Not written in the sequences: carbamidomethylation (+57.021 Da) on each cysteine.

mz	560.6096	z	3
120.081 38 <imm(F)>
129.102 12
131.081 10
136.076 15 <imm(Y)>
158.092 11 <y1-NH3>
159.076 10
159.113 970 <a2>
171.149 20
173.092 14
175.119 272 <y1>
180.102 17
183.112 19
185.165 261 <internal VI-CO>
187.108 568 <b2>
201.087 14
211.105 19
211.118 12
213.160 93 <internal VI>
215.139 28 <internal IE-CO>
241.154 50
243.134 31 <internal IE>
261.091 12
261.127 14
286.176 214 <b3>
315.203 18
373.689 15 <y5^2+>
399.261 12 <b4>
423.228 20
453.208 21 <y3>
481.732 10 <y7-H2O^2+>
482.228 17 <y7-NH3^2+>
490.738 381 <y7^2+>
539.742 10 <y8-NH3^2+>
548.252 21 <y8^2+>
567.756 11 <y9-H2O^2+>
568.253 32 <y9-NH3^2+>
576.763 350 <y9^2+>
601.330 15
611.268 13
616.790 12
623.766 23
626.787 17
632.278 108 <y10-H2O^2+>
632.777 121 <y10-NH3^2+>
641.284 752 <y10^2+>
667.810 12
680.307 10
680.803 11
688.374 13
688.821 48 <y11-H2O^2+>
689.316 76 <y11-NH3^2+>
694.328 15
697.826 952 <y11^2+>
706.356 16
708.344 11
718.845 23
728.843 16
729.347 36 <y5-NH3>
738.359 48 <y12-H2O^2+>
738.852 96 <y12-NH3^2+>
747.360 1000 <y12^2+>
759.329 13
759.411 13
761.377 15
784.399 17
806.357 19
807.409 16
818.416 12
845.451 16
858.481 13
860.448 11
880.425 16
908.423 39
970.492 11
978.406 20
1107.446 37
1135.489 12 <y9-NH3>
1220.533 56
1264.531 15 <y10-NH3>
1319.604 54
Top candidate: SVVIEGDSFHRYDR
P(correct): 99%
Calculated mass: 1678.8063 Da
Mass error: +0.4 ppm
Cleavages seen: 9 of 13
From protein: Phosphoribulokinase, plasmid (cfxP, P19924)
Residues: 36-49
Organism: Cupriavidus necator
Residues whose order the peaks leave open: S1-V2, S8-F9, H10-R11, Y12-D13

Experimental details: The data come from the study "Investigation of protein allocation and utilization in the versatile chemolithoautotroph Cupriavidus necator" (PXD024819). Sample source (organism): Cupriavidus necator H16. Bead-beating lysis in urea/TEAB, DTT reduction, chloroacetamide alkylation, Lys-C and trypsin digestion, SPE cleanup; nanoLC C18 (50 cm) 90 min gradient on Q Exactive HF, data-dependent top-8 acquisition, label-free. Experimental condition: strain: H16 (DSM 428); genome: GCA_000009285.2; material: whole cells; setting: chemostat steady state; medium: minimal medium, ammonium limitation (fructose carbon source); dilution rate: 0.20 per hour. Cleavage enzyme: trypsin. Precursors were fragmented using HCD; instrument: Q Exactive HF.